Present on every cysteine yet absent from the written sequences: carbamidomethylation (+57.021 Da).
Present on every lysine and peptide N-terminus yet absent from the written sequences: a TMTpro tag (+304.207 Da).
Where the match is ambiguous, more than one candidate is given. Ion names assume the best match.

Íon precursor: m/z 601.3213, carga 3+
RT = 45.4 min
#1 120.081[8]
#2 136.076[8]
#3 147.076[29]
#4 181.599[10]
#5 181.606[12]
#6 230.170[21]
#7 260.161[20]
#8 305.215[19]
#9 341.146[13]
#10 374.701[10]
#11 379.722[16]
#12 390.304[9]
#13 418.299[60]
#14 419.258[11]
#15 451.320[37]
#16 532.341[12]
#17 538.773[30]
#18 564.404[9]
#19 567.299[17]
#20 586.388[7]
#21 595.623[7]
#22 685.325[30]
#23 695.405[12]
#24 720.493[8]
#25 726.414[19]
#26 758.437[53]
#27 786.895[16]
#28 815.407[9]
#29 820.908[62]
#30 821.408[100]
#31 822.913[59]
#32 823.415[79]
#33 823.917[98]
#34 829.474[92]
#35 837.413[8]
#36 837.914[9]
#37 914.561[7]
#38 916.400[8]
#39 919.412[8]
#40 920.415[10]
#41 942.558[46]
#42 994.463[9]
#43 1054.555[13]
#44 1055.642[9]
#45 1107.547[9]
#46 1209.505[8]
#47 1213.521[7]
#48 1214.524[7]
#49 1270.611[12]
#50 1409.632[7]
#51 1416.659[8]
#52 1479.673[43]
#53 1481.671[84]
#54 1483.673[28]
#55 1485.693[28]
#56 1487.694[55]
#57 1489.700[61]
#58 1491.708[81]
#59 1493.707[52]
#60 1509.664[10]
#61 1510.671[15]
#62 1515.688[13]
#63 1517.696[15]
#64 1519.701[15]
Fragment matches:
451.320 → y(1)
726.414 → y(4)
994.463 → y(6)
1107.547 → y(7)
1270.611 → y(8)
419.258 → b(1)
532.341 → b(2)
695.405 → b(3)
136.076 → imm Y
305.215 → tag ion
Ranked matches:
- NIYLMDMSGK plus a sodium ion in place of a proton (+21.982 Da), site not determined (prob. 40%)

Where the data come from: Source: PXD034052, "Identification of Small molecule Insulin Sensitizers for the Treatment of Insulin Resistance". organism=Mus musculus. Sample conditions: multiplex: pooled TMTpro-16plex channels of mixed experimental conditions. Digestion of the proteins employed trypsin. Instrument: Orbitrap Eclipse (fragmentation by HCD).